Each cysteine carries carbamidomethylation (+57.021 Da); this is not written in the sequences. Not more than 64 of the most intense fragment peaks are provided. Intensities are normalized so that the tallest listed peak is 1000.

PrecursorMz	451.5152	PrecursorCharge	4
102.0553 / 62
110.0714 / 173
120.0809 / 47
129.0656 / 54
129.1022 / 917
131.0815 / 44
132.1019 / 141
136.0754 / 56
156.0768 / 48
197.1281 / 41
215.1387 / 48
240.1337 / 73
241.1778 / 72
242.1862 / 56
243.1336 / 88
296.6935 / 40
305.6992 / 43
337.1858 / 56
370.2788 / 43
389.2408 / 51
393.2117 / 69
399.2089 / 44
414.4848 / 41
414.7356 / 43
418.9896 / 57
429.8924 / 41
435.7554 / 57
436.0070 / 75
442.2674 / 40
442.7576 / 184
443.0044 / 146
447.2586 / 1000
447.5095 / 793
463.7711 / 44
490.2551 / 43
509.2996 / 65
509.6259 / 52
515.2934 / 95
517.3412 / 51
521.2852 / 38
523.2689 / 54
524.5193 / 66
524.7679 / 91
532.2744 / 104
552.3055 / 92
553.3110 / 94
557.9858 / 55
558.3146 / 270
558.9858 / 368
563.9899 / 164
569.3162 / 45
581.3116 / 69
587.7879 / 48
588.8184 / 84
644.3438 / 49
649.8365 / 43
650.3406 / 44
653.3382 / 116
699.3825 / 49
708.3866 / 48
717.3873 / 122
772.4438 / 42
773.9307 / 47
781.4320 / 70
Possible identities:
1. KKLKEICEKEKKEL 0.99
Monoisotopic mass: 1802.0336 Da | Taxon: Homo sapiens | Precursor neutral mass: 1802.032 Da | Order taken from the database: C7-E8, K9-E10, K12-E13
Matched peaks:
y1 132.10
y3 389.24
y4 517.34
y8^2 532.27
y9^2 588.82
y10^2 653.34
y11^2 717.39
y12^2 773.93
y13^3 558.99
b2^2 129.10
b3 370.28
b8^2 515.29
b13^3 557.99
y2-H2O 243.13
y8-H2O^2 523.27
y11-H2O^2 708.39
b4-NH3^2 241.18
b5-NH3^2 305.70
precursor-NH3^4 447.26
KL internal 242.19
immonium E 102.06
precursor-NH3^4+i 447.51

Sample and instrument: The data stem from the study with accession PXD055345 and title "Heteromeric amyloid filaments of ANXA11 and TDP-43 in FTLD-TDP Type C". Organism of origin: Homo sapiens. Experimental condition: material: prefrontal cortex, sarkosyl-insoluble filament extract; clinical group: FTLD-TDP type C; extract: sarkosyl-insoluble, chymotrypsin digest; fraction: 2. Peptides were produced with chymotrypsin as the protease. MS instrument: Q Exactive Plus | fragmentation: HCD.